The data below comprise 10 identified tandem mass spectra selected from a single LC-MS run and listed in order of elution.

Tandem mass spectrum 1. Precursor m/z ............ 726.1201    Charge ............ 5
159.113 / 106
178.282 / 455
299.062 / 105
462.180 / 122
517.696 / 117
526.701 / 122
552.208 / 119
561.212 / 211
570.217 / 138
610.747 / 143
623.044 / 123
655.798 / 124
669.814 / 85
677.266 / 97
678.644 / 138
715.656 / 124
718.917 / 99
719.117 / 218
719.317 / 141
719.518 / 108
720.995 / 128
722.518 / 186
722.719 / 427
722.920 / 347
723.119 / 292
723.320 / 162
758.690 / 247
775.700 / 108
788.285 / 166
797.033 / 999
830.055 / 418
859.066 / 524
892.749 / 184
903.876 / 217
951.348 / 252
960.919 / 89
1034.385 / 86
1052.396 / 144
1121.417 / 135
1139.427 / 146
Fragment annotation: {"655.798": "y11++", "903.876": "y15++", "720.995": "y18+++", "758.690": "y19+++", "797.033": "y20+++", "830.055": "y21+++", "859.066": "y22+++", "892.749": "y23+++", "788.285": "b6+", "951.348": "b7+", "1052.396": "b8+", "526.701": "b8++", "1139.427": "b9+", "570.217": "b9++", "677.266": "b11++", "1034.385": "b8-H2O+", "517.696": "b8-H2O++", "1121.417": "b9-H2O+", "561.212": "b9-H2O++", "610.747": "b10-H2O++", "722.518": "parent-H2O^5", "722.719": "parent-NH3^5", "722.920": "parent-NH3^5 M+1", "723.119": "parent-NH3^5 M+2", "723.320": "parent-NH3^5 M+3"}
Suggested sequence: YNEHEDYTSVDIQLIHEDDSKDTEDEALM(ox)R
Chance of being right: 0.90
Modifications: oxidation on M29
Calculated monoisotopic mass: 3625.5638 Da
Organism: Bacillus subtilis

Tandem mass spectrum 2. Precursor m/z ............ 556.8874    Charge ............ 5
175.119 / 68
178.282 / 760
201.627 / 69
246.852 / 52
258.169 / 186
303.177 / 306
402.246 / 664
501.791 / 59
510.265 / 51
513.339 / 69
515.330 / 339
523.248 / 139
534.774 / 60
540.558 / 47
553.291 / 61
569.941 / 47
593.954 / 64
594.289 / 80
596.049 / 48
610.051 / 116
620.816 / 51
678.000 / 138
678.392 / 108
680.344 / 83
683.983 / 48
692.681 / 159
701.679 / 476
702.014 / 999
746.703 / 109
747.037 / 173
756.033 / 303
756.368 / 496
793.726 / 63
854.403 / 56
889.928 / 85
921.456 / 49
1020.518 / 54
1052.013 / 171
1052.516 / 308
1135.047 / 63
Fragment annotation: {"175.119": "y1+", "303.177": "y2+", "402.246": "y3+", "201.627": "y3++", "515.330": "y4+", "258.169": "y4++", "678.392": "y5+", "501.791": "y9++", "523.248": "b9++", "854.403": "b14++", "569.941": "b14+++", "889.928": "b15++", "678.000": "b18+++", "1052.013": "b19++", "701.679": "b19+++", "756.033": "b20+++", "793.726": "b21+++", "553.291": "parent-H2O^5", "702.014": "b19+++ M+1", "756.368": "b20+++ M+1", "1052.516": "b19++ M+1"}
Suggested sequence: M(ox)PAHLLDHNPELWHAPVGAYLVQR
Chance of being right: 0.90
Modifications: oxidation on M1
Calculated monoisotopic mass: 2779.4017 Da
Organism: Bacillus subtilis

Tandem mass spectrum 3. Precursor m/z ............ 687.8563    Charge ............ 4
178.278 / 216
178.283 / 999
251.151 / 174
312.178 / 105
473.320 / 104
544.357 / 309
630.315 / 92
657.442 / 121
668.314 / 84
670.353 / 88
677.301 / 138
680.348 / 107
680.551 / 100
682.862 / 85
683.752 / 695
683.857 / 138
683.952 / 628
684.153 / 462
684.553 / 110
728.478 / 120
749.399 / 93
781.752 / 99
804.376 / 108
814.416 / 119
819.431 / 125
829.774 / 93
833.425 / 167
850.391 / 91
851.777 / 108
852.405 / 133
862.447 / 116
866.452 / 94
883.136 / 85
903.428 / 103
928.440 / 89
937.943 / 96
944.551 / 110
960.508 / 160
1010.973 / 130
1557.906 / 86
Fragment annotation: {"473.320": "y4+", "544.357": "y5+", "657.442": "y6+", "728.478": "y7+", "944.551": "y9+", "862.447": "y16++", "960.508": "y18++", "833.425": "y22+++", "251.151": "b2+", "630.315": "b10++", "852.405": "b14++", "1010.973": "b17++", "937.943": "b16-NH3++"}
Suggested sequence: HIFC[+71.0371]EKPVSFSLDETSEALAAVRK
Chance of being right: 0.90
Organism: Bacillus subtilis

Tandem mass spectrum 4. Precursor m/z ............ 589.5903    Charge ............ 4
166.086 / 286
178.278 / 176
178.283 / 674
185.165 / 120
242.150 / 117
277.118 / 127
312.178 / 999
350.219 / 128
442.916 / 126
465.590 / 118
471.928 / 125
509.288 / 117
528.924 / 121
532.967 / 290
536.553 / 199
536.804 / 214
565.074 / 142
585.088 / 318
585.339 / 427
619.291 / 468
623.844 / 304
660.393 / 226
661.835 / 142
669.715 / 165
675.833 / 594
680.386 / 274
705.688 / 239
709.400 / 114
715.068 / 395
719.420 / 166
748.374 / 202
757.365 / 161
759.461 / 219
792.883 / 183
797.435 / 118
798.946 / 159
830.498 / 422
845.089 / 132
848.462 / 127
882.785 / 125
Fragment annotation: {"660.393": "y6+", "759.461": "y7+", "830.498": "y8+", "715.068": "y19+++", "536.553": "y19++++", "350.219": "b3+", "509.288": "b13+++", "798.946": "b14++", "532.967": "b14+++", "185.165": "a2+", "585.088": "parent-H2O++++", "585.339": "parent-NH3++++", "242.150": "int. AVA", "536.804": "y19++++ M+1"}
Suggested sequence: VLHLTREEIPHSIAVAIESIK
Chance of being right: 0.90
Modifications: none
Calculated monoisotopic mass: 2354.3322 Da
Organism: Bacillus subtilis

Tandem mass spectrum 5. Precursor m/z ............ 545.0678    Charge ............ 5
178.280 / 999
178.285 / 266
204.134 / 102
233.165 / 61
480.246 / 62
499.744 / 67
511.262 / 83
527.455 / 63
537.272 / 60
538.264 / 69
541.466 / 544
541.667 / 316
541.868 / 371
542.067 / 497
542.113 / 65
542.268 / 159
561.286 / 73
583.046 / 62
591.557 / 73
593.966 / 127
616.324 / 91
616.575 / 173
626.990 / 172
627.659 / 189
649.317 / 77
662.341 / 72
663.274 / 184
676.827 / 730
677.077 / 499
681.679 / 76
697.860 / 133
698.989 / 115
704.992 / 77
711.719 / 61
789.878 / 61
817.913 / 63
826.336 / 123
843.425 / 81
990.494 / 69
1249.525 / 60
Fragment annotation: {"204.134": "y2+", "480.246": "y4+", "843.425": "y7+", "990.494": "y8+", "662.341": "y11++", "697.860": "y12++", "511.262": "y13+++", "593.966": "y15+++", "626.990": "y16+++", "663.274": "b6-NH3+", "826.336": "b7-NH3+", "541.466": "parent-H2O^5", "541.667": "parent-NH3^5", "541.868": "parent-NH3^5 M+1", "542.067": "parent-NH3^5 M+2", "542.268": "parent-NH3^5 M+3"}
Suggested sequence: QLHDEGYVFTHAPVHFYSIFEGK
Chance of being right: 0.90
Modifications: none
Calculated monoisotopic mass: 2720.3023 Da
Organism: Bacillus subtilis

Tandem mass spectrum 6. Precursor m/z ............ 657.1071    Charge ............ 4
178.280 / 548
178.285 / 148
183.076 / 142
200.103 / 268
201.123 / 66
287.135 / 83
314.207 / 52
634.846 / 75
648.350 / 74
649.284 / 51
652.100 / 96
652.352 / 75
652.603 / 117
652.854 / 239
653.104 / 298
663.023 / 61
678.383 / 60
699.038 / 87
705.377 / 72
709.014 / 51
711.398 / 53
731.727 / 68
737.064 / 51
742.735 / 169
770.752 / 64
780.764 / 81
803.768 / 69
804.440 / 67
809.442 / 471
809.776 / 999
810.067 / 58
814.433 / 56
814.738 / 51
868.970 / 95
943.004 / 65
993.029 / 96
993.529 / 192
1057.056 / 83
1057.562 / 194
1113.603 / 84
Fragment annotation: {"678.383": "y6+", "1057.562": "y9+", "711.398": "y12++", "868.970": "y15++", "993.029": "y17++", "1057.056": "y18++", "1113.603": "y19++", "742.735": "y19+++", "809.442": "y21+++", "200.103": "b2+", "287.135": "b3+", "183.076": "b2-NH3+", "652.603": "parent-H2O++++", "652.854": "parent-NH3++++", "314.207": "int. SLL", "653.104": "parent-NH3++++ M+1", "809.776": "y21+++ M+1", "993.529": "y17++ M+1"}
Suggested sequence: AQSLLQTFSLDHVKHELPVTFSK
Chance of being right: 0.90
Modifications: none
Calculated monoisotopic mass: 2624.3962 Da
Organism: Bacillus subtilis

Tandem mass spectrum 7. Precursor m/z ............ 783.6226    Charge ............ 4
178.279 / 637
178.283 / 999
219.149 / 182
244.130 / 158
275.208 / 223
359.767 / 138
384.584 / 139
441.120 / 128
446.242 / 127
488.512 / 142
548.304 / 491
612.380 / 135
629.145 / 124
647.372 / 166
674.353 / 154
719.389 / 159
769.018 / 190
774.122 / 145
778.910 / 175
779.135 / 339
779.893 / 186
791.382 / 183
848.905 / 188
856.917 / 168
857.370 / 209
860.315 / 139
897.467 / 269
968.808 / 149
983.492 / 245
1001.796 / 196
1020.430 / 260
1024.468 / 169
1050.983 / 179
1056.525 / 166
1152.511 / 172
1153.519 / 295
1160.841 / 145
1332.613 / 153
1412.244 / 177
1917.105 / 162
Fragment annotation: {"275.208": "y2+", "548.304": "y5+", "647.372": "y6+", "897.467": "y8+", "791.382": "y14++", "1056.525": "y19++", "1001.796": "y26+++", "857.370": "b7+", "1020.430": "b8+", "1152.511": "b20-H2O++"}
Suggested sequence: KFDSYSEYFGVINHIMDSTSYVSADKK
Chance of being right: 0.90
Modifications: none
Calculated monoisotopic mass: 3130.4594 Da
Organism: Bacillus subtilis

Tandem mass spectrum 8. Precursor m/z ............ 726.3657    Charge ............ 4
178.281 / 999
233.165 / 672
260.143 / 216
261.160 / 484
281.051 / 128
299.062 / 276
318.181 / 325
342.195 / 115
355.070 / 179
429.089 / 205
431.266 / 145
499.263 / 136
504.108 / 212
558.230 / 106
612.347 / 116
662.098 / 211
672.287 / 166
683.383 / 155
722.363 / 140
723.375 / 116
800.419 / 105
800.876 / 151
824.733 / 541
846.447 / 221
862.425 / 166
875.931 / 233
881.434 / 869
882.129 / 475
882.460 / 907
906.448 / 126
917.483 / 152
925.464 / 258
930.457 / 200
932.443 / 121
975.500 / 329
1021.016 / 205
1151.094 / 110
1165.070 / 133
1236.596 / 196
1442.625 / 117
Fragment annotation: {"499.263": "y4+", "612.347": "y5+", "683.383": "y6+", "342.195": "y6++", "846.447": "y7+", "917.483": "y8+", "875.931": "y15++", "925.464": "y16++", "1236.596": "y22++", "824.733": "y22+++", "862.425": "y23+++", "881.434": "y24+++", "930.457": "y25+++", "261.160": "b2+", "318.181": "b3+", "431.266": "b4+", "233.165": "a2+"}
Suggested sequence: LFGLGSESYVVGSHEFYLAYALTNHK
Chance of being right: 0.90
Modifications: none
Calculated monoisotopic mass: 2901.4337 Da
Organism: Bacillus subtilis

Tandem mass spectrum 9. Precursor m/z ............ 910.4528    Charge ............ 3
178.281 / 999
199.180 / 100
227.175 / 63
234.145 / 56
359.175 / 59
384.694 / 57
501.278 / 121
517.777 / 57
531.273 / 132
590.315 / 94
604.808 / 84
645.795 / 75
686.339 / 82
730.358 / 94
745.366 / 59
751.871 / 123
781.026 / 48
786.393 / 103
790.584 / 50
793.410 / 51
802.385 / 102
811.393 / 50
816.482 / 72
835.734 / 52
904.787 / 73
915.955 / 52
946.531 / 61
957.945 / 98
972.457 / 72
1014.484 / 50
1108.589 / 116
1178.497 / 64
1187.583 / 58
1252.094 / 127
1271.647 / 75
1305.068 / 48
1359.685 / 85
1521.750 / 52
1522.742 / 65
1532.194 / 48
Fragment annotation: {"234.145": "y2+", "590.315": "y5+", "816.482": "y7+", "1108.589": "y9+", "1271.647": "y10+", "1521.750": "y12+", "1252.094": "y21++", "227.175": "b2+", "531.273": "b10++", "604.808": "b11++", "686.339": "b12++", "811.393": "b14++", "802.385": "b14-H2O++", "199.180": "a2+", "1522.742": "y12+ M+1"}
Suggested sequence: IISGHDLSTHFYSYYELLNELSK
Chance of being right: 0.90
Modifications: none
Calculated monoisotopic mass: 2728.3384 Da
Organism: Bacillus subtilis

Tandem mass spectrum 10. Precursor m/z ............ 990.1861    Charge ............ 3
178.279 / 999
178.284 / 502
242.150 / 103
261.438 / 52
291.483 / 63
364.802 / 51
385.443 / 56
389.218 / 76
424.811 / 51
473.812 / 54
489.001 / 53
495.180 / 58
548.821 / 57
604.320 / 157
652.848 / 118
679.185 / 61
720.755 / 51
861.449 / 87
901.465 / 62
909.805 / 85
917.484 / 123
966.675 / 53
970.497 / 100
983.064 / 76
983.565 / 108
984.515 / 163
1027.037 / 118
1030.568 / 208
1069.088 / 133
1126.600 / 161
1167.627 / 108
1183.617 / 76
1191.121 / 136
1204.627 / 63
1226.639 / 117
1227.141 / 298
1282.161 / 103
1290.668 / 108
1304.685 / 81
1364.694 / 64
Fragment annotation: {"604.320": "y5+", "917.484": "y8+", "1030.568": "y9+", "1167.627": "y10+", "1304.685": "y11+", "652.848": "y11++", "983.064": "y17++", "1069.088": "y19++", "1126.600": "y20++", "1191.121": "y21++", "1226.639": "y22++", "1290.668": "y23++", "909.805": "y24+++", "242.150": "b3+", "389.218": "b4+", "901.465": "b17++", "1282.161": "y23-NH3++", "984.515": "parent-NH3+++", "983.565": "y17++ M+1", "1227.141": "y22++ M+1"}
Suggested sequence: AGLFQAEDGDHLLLAIHHLVVDGVSWR
Chance of being right: 0.90
Modifications: none
Calculated monoisotopic mass: 2967.5355 Da
Organism: Bacillus subtilis

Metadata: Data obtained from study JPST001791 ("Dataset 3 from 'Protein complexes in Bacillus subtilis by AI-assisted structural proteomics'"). Sample from Bacillus subtilis subsp. subtilis str. 168. Protein digestion was performed with trypsin. The peptides were measured on Orbitrap Fusion Lumos.